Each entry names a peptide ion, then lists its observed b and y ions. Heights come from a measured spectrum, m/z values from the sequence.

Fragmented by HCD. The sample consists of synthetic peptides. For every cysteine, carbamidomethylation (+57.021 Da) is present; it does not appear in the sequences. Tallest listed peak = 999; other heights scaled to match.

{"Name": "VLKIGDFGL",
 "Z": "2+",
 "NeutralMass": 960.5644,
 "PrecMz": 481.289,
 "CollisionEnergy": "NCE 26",
 "peak_mz": [862.50, 830.48, 773.46, 749.42, 626.39, 621.32, 511.36, 508.24, 454.34, 431.76, 415.74, 341.25, 336.19, 213.16, 189.12, 132.10],
 "rel_int": [340, 150, 80, 999, 50, 110, 30, 30, 50, 10, 30, 20, 50, 240, 220, 190],
 "label": ["y8", "b8", "b7", "y7", "b6", "y6", "b5", "y5", "b4", "y8²⁺", "b8²⁺", "b3", "y3", "b2", "y2", "y1"]}

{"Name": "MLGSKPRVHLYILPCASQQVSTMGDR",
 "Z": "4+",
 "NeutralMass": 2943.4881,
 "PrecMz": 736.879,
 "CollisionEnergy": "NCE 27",
 "peak_mz": [1508.88, 1395.79, 1179.54, 1108.51, 1090.58, 1026.55, 1021.47, 962.52, 919.00, 893.41, 883.48, 869.50, 803.47, 789.42, 765.36, 760.41, 754.94, 727.39, 718.82, 698.40, 684.70, 666.29, 642.01, 641.86, 613.00, 589.33, 579.26, 560.33, 535.98, 511.24, 503.63, 478.21, 465.94, 389.19, 347.17, 290.15, 245.13, 175.12],
 "rel_int": [70, 20, 30, 70, 100, 90, 90, 100, 210, 340, 140, 20, 30, 20, 519, 70, 999, 150, 40, 420, 50, 819, 60, 110, 20, 30, 160, 30, 30, 30, 50, 110, 10, 20, 120, 30, 30, 100],
 "label": ["b13", "b12", "y11", "y10", "b19²⁺", "b18²⁺", "y9", "b17²⁺", "b16²⁺", "y8", "b15²⁺", "b8", "b14²⁺", "b21³⁺", "y7", "b20³⁺", "b13²⁺", "b19³⁺", "y13²⁺", "b12²⁺", "b18³⁺", "y6", "b17³⁺", "b11²⁺", "b16³⁺", "b15³⁺", "y5", "b10²⁺", "b14³⁺", "y9²⁺", "b13³⁺", "y4", "b12³⁺", "b4", "y3", "y2", "b2", "y1"]}

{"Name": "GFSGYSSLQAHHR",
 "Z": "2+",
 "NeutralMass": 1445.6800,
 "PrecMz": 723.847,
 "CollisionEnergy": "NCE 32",
 "peak_mz": [1242.60, 1155.57, 1098.54, 935.48, 848.45, 648.33, 621.80, 578.29, 520.27, 468.24, 449.24, 312.18, 205.10, 175.12],
 "rel_int": [320, 350, 150, 999, 430, 410, 350, 90, 320, 100, 230, 340, 220, 220],
 "label": ["y11", "y10", "y9", "y8", "y7", "y5", "y11²⁺", "y10²⁺", "y4", "y8²⁺", "y3", "y2", "b2", "y1"]}

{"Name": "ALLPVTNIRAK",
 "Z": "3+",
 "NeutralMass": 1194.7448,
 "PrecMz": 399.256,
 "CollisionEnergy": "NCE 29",
 "peak_mz": [898.55, 801.49, 702.43, 601.38, 506.32, 487.34, 449.78, 401.25, 374.25, 351.72, 298.21, 185.13, 147.11],
 "rel_int": [40, 140, 400, 70, 180, 30, 999, 80, 30, 50, 40, 450, 10],
 "label": ["y8", "y7", "y6", "y5", "y9²⁺", "y4", "y8²⁺", "y7²⁺", "y3", "y6²⁺", "b3", "b2", "y1"]}

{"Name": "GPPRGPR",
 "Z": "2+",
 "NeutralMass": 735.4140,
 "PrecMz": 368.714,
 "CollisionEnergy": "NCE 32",
 "peak_mz": [582.35, 562.31, 465.26, 408.24, 340.20, 329.19, 291.68, 272.17, 252.13, 175.12, 155.08],
 "rel_int": [213, 49, 49, 98, 180, 295, 82, 131, 49, 999, 442],
 "label": ["y5", "b6", "b5", "b4", "y6²⁺", "y3", "y5²⁺", "y2", "b3", "y1", "b2"]}

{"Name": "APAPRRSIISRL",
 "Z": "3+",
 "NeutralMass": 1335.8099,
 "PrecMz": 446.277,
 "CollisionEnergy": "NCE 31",
 "peak_mz": [688.44, 633.39, 584.87, 325.20, 169.10],
 "rel_int": [500, 500, 500, 500, 999],
 "label": ["y6", "y11²⁺", "y10²⁺", "b6²⁺", "b2"]}

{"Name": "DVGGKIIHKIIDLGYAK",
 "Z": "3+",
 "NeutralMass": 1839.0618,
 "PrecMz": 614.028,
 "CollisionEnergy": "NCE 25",
 "peak_mz": [892.51, 813.49, 779.43, 645.38, 551.32, 531.33, 510.81, 474.78, 215.10],
 "rel_int": [166, 999, 333, 166, 166, 500, 333, 500, 166],
 "label": ["y8", "y15²⁺", "y7", "b12²⁺", "y5", "b10²⁺", "y9²⁺", "b9²⁺", "b2"]}

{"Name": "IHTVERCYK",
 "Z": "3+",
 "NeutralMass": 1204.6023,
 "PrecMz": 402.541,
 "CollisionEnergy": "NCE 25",
 "peak_mz": [955.47, 854.42, 755.35, 626.31, 546.77, 530.26, 478.24, 448.72, 427.71, 378.18, 313.66, 251.15, 147.11],
 "rel_int": [42, 42, 63, 11, 568, 74, 999, 21, 74, 21, 21, 252, 53],
 "label": ["y7", "y6", "y5", "y4", "y8²⁺", "b8²⁺", "y7²⁺", "b7²⁺", "y6²⁺", "y5²⁺", "y4²⁺", "b2", "y1"]}

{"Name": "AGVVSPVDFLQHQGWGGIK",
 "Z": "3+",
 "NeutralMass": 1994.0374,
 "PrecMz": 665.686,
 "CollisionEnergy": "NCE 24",
 "peak_mz": [1010.52, 962.51, 934.00, 884.46, 882.46, 834.93, 791.41, 745.40, 742.89, 693.35, 635.84, 617.34, 414.23, 374.24, 327.20, 228.13, 159.11, 147.11, 129.07],
 "rel_int": [20, 30, 30, 569, 30, 999, 639, 10, 30, 30, 20, 30, 60, 20, 90, 310, 10, 10, 10],
 "label": ["y9", "y18²⁺", "y17²⁺", "y16²⁺", "y8", "y15²⁺", "y14²⁺", "y7", "y13²⁺", "y12²⁺", "y11²⁺", "y6", "b5", "y4", "b4", "b3", "y3²⁺", "y1", "b2"]}

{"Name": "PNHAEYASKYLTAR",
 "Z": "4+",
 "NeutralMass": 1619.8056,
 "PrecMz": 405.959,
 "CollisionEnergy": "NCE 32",
 "peak_mz": [909.52, 870.37, 838.48, 783.34, 751.45, 712.30, 636.83, 623.35, 601.31, 549.24, 536.79, 508.59, 470.58, 460.29, 455.26, 420.20, 419.74, 387.85, 376.23, 356.66, 349.16, 347.20, 275.12, 246.16, 230.65, 212.10, 210.60, 175.12, 175.08],
 "rel_int": [60, 40, 130, 80, 90, 100, 20, 799, 10, 280, 90, 10, 10, 999, 130, 160, 100, 20, 80, 80, 430, 999, 180, 190, 10, 50, 80, 350, 90],
 "label": ["y8", "b8", "y7", "b7", "y6", "b6", "y11²⁺", "y5", "y10²⁺", "b5", "y9²⁺", "y13³⁺", "y12³⁺", "y4", "y8²⁺", "b4", "y7²⁺", "b10³⁺", "y6²⁺", "b6²⁺", "b3", "y3", "b5²⁺", "y2", "y4²⁺", "b2", "b4²⁺", "y1", "b3²⁺"]}